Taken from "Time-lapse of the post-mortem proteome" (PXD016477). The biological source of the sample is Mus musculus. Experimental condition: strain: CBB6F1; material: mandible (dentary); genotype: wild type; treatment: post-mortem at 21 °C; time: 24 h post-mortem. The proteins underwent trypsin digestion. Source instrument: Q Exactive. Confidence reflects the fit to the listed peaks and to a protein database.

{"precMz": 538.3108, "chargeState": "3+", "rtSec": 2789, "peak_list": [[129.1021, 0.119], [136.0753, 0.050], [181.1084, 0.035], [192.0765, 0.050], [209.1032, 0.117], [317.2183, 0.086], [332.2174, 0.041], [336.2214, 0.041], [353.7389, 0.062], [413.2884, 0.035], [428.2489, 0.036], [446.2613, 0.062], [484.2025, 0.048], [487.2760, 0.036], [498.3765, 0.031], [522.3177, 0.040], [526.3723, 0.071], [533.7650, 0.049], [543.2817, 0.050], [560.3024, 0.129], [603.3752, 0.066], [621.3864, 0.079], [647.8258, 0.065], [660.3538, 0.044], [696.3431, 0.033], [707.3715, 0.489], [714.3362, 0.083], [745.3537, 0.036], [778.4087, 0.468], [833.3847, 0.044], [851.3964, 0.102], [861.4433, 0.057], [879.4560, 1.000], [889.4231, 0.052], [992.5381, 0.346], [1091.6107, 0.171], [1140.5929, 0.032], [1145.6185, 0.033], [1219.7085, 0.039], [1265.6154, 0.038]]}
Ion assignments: y1-H2O at 129.10, a2 at 181.11, b2 at 209.10, y3 at 317.22, internal GKKV at 413.29, y4-H2O at 428.25, y4 at 446.26, b5 at 522.32, y5-NH3 at 543.28, y5 at 560.30, b6-H2O at 603.38, b6 at 621.39, y6 at 707.37, y7 at 778.41, y8-H2O at 861.44, y8 at 879.46, y9 at 992.54, y10 at 1091.61, y11 at 1219.71
Ranking:
* AHGKKVITAFNEGLK (99%)
Formula: C73H121N21O20
Matched intensity: 77%
Backbone bonds with an ion: 10 of 14
Precursor neutral mass: 1611.911 Da